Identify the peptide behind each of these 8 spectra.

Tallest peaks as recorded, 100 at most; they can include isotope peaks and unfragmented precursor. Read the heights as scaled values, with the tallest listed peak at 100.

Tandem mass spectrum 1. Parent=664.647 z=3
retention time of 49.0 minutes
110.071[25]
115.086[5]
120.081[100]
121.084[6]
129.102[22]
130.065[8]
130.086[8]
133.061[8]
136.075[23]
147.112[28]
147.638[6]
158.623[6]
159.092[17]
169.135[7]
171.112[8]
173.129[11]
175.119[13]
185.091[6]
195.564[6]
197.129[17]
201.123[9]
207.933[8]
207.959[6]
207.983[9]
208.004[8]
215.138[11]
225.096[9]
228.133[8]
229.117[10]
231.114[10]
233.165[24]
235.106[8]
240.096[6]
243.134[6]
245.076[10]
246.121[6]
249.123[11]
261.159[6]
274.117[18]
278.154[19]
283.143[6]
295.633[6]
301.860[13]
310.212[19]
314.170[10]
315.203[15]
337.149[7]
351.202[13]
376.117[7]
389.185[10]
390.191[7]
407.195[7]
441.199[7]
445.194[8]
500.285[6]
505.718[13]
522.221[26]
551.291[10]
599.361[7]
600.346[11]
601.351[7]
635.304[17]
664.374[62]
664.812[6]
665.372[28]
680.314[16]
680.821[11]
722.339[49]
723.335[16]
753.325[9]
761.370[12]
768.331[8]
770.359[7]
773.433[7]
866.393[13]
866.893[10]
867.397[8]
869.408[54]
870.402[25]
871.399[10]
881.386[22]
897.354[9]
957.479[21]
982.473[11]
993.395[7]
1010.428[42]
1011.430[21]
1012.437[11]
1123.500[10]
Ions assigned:
immonium H 110.071
immonium F 120.081
immonium F 13C 121.084
y1-H2O 129.102
y1-NH3 130.086
y1 147.112
immonium W 159.092
b2 171.112
int SI-CO 173.129
int SI 201.123
int EI-CO 215.138
int SH 225.096
int ID 229.117
int IF-CO 233.165
int FS 235.106
int EI 243.134
int DE 245.076
int WS-CO 246.121
int IF 261.159
int WS 274.117
y2 278.154
int DEM 376.117
y3-H2O 389.185
y3 407.195
b8++ 441.199
int SIDE 445.194
b9++ 505.718
y4 522.221
y5 635.304
y6 722.339
b7 753.325
y7 869.408
b8 881.386
b9-NH3 993.395
b9 1010.428
b9 13C 1011.430
b9 13C2 1012.437
b10 1123.500
Proposed sequence: LGWSHGDQEIFSIDEMK
Confidence in the match: 99%
Monoisotopic mass: 1990.9095 Da; Bond coverage: 11 of 16

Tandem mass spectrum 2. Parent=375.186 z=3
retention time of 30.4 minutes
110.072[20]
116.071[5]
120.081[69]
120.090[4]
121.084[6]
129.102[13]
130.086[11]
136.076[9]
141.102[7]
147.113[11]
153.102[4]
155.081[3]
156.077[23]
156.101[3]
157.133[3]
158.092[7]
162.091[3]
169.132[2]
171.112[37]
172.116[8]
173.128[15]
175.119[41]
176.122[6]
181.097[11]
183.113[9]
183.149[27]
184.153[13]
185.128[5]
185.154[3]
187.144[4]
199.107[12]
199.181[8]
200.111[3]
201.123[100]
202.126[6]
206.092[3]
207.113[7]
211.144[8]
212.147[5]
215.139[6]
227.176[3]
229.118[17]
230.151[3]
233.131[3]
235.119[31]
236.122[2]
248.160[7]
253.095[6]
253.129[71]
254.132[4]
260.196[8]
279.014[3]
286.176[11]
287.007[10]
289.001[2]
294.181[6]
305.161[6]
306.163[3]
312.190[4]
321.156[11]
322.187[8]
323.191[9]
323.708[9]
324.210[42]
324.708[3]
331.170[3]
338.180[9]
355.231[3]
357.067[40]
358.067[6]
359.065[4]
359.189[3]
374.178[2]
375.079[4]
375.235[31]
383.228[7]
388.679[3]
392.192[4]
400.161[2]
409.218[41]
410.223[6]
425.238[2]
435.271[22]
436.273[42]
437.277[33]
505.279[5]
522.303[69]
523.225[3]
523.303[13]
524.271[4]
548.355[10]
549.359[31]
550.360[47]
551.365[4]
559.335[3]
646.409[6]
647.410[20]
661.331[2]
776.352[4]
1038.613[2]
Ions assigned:
immonium H 110.072
y2-NH3++ 116.071
immonium F 120.081
immonium F 13C 121.084
y1-H2O 129.102
y1-NH3 130.086
y1 147.113
a2 207.113
y2-H2O 230.151
y2 248.160
y5++ 331.170
y3-H2O 359.189
y6++ 388.679
y4 524.271
y5 661.331
y6 776.352
Proposed sequence: FSLDHFETK
Confidence in the match: 90%
Monoisotopic mass: 1122.5346 Da; Bond coverage: 5 of 8

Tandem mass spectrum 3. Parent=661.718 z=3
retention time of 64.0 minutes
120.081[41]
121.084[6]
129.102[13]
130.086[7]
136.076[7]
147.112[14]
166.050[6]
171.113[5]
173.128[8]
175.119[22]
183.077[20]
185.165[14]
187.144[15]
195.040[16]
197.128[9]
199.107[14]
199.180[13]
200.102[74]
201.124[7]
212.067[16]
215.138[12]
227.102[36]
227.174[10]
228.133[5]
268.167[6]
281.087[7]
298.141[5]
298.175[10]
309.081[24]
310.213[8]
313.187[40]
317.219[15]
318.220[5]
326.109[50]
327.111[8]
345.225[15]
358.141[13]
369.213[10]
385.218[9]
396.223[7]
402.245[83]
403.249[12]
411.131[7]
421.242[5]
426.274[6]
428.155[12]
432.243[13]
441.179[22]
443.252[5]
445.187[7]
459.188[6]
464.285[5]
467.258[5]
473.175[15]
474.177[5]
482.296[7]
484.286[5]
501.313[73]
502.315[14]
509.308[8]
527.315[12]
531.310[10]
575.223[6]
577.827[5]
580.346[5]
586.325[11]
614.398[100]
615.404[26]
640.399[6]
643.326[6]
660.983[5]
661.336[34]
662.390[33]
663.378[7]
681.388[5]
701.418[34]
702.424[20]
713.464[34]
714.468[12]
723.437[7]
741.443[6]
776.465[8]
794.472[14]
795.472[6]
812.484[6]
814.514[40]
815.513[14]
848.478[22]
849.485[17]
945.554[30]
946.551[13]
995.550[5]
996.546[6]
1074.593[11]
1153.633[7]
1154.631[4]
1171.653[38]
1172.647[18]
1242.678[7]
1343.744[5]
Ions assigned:
int GL 171.113
int TV-CO 173.128
y1 175.119
b2-NH3 183.077
int LT-CO 187.144
int LT-H2O 197.128
int PE-CO 199.107
int LL-CO 199.180
b2 200.102
int TV 201.124
int LT 215.138
int PE 227.102
int LL 227.174
int GGL 228.133
int APE 298.141
b3 313.187
y3 345.225
int PEM 358.141
y4-NH3 385.218
y4 402.245
y4 13C 403.249
b4 426.274
int PEMT 459.188
y5-NH3 484.286
y5 501.313
y5 13C 502.315
b5-H2O 509.308
b5 527.315
y11++ 586.325
y6 614.398
y6 13C 615.404
b6 640.399
y7 713.464
y7 13C 714.468
b7-H2O 723.437
b7 741.443
b8-H2O 794.472
b8-H2O 13C 795.472
b8 812.484
y8 814.514
y8 13C 815.513
y9 945.554
y9 13C 946.551
y10 1074.593
y11-H2O 1153.633
y11-H2O 13C 1154.631
y11 1171.653
y11 13C 1172.647
y12 1242.678
y13 1343.744
Proposed sequence: AQLLTLTAPEMTVLVGGLR
Confidence in the match: 99%
Monoisotopic mass: 1982.1234 Da; Bond coverage: 16 of 18

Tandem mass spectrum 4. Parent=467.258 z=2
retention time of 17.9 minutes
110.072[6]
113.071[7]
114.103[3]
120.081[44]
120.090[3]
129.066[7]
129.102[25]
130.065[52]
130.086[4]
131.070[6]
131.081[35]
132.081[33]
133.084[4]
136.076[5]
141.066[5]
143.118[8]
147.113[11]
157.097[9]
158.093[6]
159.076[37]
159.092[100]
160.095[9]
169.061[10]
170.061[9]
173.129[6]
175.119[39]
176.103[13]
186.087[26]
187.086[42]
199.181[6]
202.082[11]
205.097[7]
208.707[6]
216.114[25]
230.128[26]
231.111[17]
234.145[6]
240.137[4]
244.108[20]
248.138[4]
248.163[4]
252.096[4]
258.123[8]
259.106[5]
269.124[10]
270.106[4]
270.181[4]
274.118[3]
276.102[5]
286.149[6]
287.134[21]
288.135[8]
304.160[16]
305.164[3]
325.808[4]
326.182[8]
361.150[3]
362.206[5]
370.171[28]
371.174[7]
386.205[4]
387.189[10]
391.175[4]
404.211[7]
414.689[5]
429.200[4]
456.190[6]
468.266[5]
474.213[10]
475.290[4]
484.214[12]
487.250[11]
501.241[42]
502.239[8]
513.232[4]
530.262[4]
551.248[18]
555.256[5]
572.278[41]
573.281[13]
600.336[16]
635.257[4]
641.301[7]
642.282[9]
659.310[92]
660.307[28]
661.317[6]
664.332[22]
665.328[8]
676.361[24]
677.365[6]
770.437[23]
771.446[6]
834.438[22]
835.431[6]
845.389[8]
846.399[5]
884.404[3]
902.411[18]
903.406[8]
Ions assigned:
a2 129.102
y1-NH3 130.086
y1 147.113
b2 157.097
b3 270.181
y3-H2O 386.205
y3-NH3 387.189
y3 404.211
y4-CH4SO 487.250
y4 551.248
y5-CH4SO 600.336
y5 664.332
y7-CH4SO 770.437
y7-CH4SO 13C 771.446
y7 834.438
Proposed sequence: VGIIM[Oxidation]QEK
Confidence in the match: 90%
Monoisotopic mass: 932.5001 Da; Bond coverage: 6 of 7

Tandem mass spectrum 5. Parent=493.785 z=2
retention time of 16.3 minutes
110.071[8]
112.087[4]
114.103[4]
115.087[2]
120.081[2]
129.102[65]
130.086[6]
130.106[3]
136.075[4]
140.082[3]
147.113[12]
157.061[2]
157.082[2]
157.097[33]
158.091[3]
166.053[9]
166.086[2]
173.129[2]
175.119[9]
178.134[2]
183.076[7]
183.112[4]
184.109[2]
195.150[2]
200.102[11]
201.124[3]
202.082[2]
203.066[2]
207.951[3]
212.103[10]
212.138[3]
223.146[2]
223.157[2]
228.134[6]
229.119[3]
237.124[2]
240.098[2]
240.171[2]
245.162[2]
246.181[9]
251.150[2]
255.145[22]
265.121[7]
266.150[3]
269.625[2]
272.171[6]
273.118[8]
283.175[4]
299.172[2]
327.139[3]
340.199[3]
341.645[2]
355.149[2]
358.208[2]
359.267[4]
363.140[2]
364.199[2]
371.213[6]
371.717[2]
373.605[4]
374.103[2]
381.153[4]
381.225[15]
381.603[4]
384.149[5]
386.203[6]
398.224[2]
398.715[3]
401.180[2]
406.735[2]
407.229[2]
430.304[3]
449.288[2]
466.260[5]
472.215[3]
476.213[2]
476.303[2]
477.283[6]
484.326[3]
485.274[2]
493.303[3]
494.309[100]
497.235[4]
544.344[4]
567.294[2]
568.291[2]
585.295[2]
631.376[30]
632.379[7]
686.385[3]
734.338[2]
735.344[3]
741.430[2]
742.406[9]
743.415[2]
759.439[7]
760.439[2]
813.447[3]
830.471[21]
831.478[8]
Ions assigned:
a2 129.102
y1-NH3 130.086
a2 13C 130.106
y1 147.113
b2 157.097
int AQ 200.102
int SN 202.082
b3 228.134
y2 246.181
int SNA 273.118
int VAQ 299.172
y3 359.267
y7-H2O++ 371.213
y7-H2O++ 13C 371.717
int VAQS 386.203
int AQSN 401.180
y8-H2O++ 406.735
y8-NH3++ 407.229
y4 430.304
p-NH3++ 485.274
y5 544.344
y6 631.376
y6 13C 632.379
y7-H2O 741.430
y7-NH3 742.406
y7-NH3 13C 743.415
y7 759.439
y7 13C 760.439
y8-NH3 813.447
y8 830.471
y8 13C 831.478
Proposed sequence: GVAQSNALVK
Confidence in the match: 99%
Monoisotopic mass: 985.5556 Da; Bond coverage: 8 of 9

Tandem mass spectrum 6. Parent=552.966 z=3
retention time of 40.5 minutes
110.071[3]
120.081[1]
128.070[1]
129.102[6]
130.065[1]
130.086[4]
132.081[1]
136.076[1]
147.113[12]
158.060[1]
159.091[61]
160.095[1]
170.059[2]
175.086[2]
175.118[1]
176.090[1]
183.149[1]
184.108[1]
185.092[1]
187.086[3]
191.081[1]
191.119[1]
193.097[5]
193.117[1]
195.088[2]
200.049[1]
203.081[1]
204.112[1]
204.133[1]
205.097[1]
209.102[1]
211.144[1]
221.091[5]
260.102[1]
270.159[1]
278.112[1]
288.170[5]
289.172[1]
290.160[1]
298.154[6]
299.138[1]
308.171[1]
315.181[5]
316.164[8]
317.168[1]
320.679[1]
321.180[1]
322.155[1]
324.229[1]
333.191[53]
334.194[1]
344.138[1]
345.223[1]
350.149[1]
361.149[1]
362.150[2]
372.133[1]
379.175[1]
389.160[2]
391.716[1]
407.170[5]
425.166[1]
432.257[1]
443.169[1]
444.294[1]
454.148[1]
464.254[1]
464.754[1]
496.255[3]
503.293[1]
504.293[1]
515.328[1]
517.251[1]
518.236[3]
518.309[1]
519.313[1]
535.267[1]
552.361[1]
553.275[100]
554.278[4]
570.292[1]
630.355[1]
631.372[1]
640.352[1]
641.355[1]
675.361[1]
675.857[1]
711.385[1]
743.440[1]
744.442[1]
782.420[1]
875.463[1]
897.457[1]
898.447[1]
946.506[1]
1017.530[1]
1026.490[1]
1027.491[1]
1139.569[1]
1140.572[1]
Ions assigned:
immonium H 110.071
y1 175.118
b2 195.088
b3-H2O 290.160
b3 308.171
y3-H2O 315.181
y3-NH3 316.164
y3-NH3 13C 317.168
y6++ 320.679
y6++ 13C 321.180
int LPL 324.229
y3 333.191
y3 13C 334.194
y8++ 391.716
y4 432.257
y5 503.293
y5 13C 504.293
b5 518.309
b5 13C 519.313
y11++ 570.292
y6 640.352
y6 13C 641.355
y13++ 675.361
y13++ 13C 675.857
y7 711.385
y8 782.420
b8 875.463
y9 897.457
b9 946.506
b10 1017.530
y10 1026.490
y10 13C 1027.491
y11 1139.569
y11 13C 1140.572
Proposed sequence: HGLPLIEDAAHAVGTR
Confidence in the match: 90%
Monoisotopic mass: 1655.8744 Da; Bond coverage: 12 of 15

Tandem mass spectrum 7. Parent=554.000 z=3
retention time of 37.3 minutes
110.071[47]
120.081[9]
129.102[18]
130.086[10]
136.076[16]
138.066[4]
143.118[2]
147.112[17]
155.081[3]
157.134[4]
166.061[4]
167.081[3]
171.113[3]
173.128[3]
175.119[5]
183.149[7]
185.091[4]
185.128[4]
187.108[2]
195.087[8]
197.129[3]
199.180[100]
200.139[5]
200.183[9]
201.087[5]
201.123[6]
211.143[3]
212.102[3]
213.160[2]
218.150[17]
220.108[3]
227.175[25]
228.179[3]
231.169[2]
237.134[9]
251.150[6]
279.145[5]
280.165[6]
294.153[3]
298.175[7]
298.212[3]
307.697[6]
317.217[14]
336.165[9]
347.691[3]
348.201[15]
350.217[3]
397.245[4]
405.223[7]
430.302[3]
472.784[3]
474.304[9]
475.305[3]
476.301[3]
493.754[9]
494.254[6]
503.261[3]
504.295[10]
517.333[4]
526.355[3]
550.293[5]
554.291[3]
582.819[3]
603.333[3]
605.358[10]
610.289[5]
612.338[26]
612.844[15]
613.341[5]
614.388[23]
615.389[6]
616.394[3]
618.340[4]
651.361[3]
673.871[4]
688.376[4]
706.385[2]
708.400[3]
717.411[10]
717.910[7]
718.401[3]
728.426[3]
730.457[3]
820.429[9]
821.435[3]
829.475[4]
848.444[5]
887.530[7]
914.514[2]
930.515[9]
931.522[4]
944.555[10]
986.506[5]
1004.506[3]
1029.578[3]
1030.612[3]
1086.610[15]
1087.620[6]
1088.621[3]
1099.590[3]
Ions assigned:
immonium H 110.071
y1-H2O 129.102
y1-NH3 130.086
int VA-CO 143.118
y1 147.112
int PS-H2O 167.081
int VA 171.113
int LP-CO 183.149
int PS 185.091
int HG 195.087
a2 199.180
y2-H2O 200.139
a2 13C 200.183
y2-NH3 201.123
int LP 211.143
int NP 212.102
int IV 213.160
y2 218.150
b2 227.175
b2 13C 228.179
int LH 251.150
int PSI-H2O 280.165
int HGV 294.153
int PSI 298.175
y6++ 307.697
y3 317.217
int PLH 348.201
int PSIV 397.245
int PLHG 405.223
y4 430.302
int PLHGV 504.295
y5 517.333
y12-H2O++ 603.333
y12++ 612.338
y12++ 13C 612.844
y12++ 13C2 613.341
y6 614.388
y6 13C 615.389
y6 13C2 616.394
y14-H2O++ 708.400
y14++ 717.411
y14++ 13C 717.910
y7 728.426
b7 730.457
y8 829.475
y9 930.515
y9 13C 931.522
y10 1029.578
y11 1086.610
y11 13C 1087.620
y11 13C2 1088.621
Proposed sequence: ILPLHGVTTNPSIVAK
Confidence in the match: 99%
Monoisotopic mass: 1658.9719 Da; Bond coverage: 13 of 15

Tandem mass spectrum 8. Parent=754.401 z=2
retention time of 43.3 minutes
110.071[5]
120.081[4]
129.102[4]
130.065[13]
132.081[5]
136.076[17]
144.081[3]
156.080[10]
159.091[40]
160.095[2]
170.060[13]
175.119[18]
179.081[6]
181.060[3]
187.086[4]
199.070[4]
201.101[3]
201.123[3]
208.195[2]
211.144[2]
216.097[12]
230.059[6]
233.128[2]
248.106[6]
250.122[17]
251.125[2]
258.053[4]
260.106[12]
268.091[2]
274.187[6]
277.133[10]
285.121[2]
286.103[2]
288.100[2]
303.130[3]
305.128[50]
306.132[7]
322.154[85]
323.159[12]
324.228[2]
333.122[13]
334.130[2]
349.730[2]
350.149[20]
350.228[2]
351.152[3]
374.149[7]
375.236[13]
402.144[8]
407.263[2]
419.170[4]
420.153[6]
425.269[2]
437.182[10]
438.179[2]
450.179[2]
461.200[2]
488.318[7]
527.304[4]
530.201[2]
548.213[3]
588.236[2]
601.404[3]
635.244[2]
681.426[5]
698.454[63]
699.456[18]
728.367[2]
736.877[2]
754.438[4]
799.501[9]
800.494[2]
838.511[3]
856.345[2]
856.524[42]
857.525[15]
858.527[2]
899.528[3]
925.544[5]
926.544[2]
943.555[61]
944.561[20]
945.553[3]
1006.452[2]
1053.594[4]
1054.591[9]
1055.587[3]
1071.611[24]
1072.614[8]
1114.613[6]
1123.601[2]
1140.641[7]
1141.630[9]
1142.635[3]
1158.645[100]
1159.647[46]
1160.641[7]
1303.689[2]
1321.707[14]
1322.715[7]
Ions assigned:
immonium Y 136.076
immonium W 159.091
immonium W 13C 160.095
y1 175.119
int TV 201.123
int PL 211.144
int SQ 216.097
y2 274.187
int SQS-H2O 285.121
int SQS 303.130
a2 322.154
a2 13C 323.159
int PLL 324.228
y6++ 349.730
b2 350.149
b2 13C 351.152
y3 375.236
b3-H2O 419.170
b3 437.182
y4 488.318
y10-H2O++ 527.304
b4-NH3 548.213
y5 601.404
b5-NH3 635.244
y6-NH3 681.426
y6 698.454
y6 13C 699.456
y7 799.501
y8-H2O 838.511
y8 856.524
y8 13C 857.525
y8 13C2 858.527
y9-H2O 925.544
y9-H2O 13C 926.544
y9 943.555
y9 13C 944.561
y10-H2O 1053.594
y10-NH3 1054.591
y10-NH3 13C 1055.587
y10 1071.611
y10 13C 1072.614
y11-H2O 1140.641
y11 1158.645
y11 13C 1159.647
y11 13C2 1160.641
y12-H2O 1303.689
y12 1321.707
y12 13C 1322.715
Proposed sequence: WYSQSGTPLLTVR
Confidence in the match: 99%
Monoisotopic mass: 1506.7831 Da; Bond coverage: 12 of 12

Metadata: Digest: trypsin. Run on Q Exactive, fragmented with HCD.